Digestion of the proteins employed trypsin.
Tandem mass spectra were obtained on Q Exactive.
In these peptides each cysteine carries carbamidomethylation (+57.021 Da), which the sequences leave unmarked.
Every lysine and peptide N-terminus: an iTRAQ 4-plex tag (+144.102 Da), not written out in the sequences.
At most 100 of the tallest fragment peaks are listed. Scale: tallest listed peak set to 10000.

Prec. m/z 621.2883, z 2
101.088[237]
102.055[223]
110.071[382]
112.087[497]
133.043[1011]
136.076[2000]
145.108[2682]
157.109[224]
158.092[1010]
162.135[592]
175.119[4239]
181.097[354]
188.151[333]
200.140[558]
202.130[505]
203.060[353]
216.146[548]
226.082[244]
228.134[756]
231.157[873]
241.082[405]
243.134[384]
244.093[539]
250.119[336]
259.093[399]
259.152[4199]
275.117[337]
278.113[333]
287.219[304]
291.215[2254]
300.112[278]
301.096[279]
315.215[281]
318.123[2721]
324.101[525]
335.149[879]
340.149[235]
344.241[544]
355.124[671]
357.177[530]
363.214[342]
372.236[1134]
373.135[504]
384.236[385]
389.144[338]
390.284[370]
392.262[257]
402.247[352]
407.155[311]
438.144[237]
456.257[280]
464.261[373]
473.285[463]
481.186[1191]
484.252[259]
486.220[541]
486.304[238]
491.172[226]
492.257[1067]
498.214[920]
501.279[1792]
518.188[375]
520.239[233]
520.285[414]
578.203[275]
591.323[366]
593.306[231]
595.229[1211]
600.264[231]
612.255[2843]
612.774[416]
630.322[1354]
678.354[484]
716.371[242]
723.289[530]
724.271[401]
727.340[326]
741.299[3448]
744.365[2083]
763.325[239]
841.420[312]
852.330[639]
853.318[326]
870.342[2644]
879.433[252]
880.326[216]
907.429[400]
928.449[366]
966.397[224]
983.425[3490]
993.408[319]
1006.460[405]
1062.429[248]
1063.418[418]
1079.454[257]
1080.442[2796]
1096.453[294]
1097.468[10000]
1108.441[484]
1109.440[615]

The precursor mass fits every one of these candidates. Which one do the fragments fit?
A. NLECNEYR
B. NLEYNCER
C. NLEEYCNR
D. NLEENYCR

NLEENYCR, candidate D. Matched b and y ions: 7 for A, 7 for B, 9 for C and 13 for D.

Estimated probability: 99%
Ions assigned: 102.055 immonium E, 112.087 immonium R-NH3, 133.043 immonium C(cam), 136.076 immonium Y, 145.108 whole tag, 157.109 y1-H2O, 158.092 y1-NH3, 175.119 y1, 226.082 internal EN-H2O, 231.157 a1, 241.082 internal EE-H2O, 243.134 internal LE, 244.093 internal EN, 250.119 internal NY-CO, 259.093 internal EE, 259.152 b1, 278.113 internal NY, 318.123 y2-NH3, 324.101 internal YC, 335.149 y2, 344.241 a2, 355.124 internal EEN-H2O, 372.236 b2, 373.135 internal EEN, 389.144 internal ENY-H2O, 407.155 internal ENY, 438.144 internal NYC, 473.285 a3, 481.186 y3-NH3, 484.252 b3-NH3, 486.220 internal LEEN, 498.214 y3, 501.279 b3, 595.229 y4-NH3, 612.255 y4, 612.774 prec-NH3++, 630.322 b4, 716.371 a5, 723.289 y5-H2O, 724.271 y5-NH3, 727.340 b5-NH3, 741.299 y5, 744.365 b5, 852.330 y6-H2O, 853.318 y6-NH3, 870.342 y6, 879.433 a6, 907.429 b6, 966.397 y7-NH3, 983.425 y7